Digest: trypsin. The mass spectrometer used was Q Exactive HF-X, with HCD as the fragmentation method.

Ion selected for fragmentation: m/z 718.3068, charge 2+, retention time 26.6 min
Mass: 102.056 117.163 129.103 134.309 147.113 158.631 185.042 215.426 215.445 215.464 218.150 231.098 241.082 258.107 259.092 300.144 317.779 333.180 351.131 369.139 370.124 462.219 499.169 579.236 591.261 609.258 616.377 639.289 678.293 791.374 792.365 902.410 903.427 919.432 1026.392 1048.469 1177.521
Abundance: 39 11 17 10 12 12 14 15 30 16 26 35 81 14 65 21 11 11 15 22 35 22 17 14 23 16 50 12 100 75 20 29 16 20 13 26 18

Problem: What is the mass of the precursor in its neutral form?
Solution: From (m/z − 1.00728) × 2 we get 1434.599 Da.

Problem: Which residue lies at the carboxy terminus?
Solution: K, lysine.

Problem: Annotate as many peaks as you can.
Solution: a1 (102.06), y1-H2O (129.10), y1 (147.11), y2 (218.15), a2 (231.10), b2-H2O (241.08), internal EQ (258.11), b2 (259.09), y3 (333.18), b3-H2O (370.12), y4 (462.22), b4-H2O (499.17), y5 (591.26), y6 (678.29), y7 (791.37), y8-NH3 (902.41), y8 (919.43), y9 (1048.47), y10 (1177.52)

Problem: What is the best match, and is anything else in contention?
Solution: EEEEQLSEEDAK (99%)